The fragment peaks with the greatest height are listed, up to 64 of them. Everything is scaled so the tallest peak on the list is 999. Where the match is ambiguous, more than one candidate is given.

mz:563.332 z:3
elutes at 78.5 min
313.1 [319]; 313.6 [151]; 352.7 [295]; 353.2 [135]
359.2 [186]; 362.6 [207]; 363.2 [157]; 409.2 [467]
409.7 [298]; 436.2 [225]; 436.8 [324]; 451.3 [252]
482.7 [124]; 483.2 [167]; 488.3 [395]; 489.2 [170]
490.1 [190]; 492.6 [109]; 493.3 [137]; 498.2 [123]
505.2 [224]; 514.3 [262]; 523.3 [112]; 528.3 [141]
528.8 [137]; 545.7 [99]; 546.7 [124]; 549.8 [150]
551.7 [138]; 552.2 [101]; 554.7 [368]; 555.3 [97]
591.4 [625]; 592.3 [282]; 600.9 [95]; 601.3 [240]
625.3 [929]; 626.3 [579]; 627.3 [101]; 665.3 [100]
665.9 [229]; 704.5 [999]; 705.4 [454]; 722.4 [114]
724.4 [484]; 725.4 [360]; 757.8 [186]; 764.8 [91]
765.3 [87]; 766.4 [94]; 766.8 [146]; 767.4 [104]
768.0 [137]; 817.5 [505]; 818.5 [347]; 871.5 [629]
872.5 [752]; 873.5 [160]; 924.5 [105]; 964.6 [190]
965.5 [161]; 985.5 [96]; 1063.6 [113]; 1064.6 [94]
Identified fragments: 359.2 [y_3 +LAR], 488.3 [y_4 +E], 625.3 [y_5 +H], 724.4 [y_6 +V], 362.6 [y_6^2+], 871.5 [y_7 +F], 436.2 [y_7^2+], 493.3 [y_8^2+ +L], 549.8 [y_9^2+ +L], 591.4 [b_3 +[+304.2071]-TAN], 704.5 [b_4 +L], 817.5 [b_5 +L], 964.6 [b_6 +F], 1063.6 [b_7 +V], 601.3 [b_8^2+ +H], 665.9 [b_9^2+ +E], 489.2 [y_4 13C], 592.3 [b_3 13C], 705.4 [b_4 13C], 1064.6 [b_7 13C]
Peptide call: [+304.2071]-TANLLFVHELAR
How sure: 99%
PTMs: a TMTpro tag on the N-terminus
Chemical formula: C71[13C]7H127N19[15N]2O20
Calculated monoisotopic mass: 1686.9742 Da
Matched intensity: 45%
Backbone bonds with an ion: 7 of 11
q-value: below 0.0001
Residues the ladder does not order: T1-N3, L10-R12

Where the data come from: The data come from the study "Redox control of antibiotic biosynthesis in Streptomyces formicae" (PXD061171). The sample was obtained from Streptomyces formicae. The sample: material: whole-cell biomass; medium: SFM agar; time: 5 days growth. Proteins were cut into peptides with trypsin. Mass spectrometer Orbitrap Eclipse, fragmentation CID. Fragments were measured at unit resolution, so match them within 0.5 m/z.